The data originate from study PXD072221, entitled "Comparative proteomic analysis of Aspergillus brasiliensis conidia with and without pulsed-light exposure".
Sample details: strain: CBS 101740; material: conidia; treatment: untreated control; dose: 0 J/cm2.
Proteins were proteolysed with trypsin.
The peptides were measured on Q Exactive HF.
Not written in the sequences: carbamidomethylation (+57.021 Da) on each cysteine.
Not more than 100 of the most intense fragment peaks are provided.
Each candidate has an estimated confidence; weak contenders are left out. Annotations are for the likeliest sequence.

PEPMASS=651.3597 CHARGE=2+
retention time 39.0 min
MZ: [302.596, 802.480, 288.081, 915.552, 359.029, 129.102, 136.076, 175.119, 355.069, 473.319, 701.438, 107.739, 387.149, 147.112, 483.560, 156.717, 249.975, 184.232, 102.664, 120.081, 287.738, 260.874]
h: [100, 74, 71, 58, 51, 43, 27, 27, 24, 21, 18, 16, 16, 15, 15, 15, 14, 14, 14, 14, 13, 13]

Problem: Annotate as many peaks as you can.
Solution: 175.119 is y1 +R, 473.319 is y4 +AVK, 701.438 is y6 +ID, 802.480 is y7 +T, 915.552 is y8 +I, 288.081 is b3 +DGD, 387.149 is b4 +V

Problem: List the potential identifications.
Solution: DGDVITIDAVKR
Probability correct: 99%
Also possible: none

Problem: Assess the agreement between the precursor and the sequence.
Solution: Error in ppm: +4.7 (calculated m/z 651.3566).

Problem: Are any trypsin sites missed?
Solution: n = 1; after K11.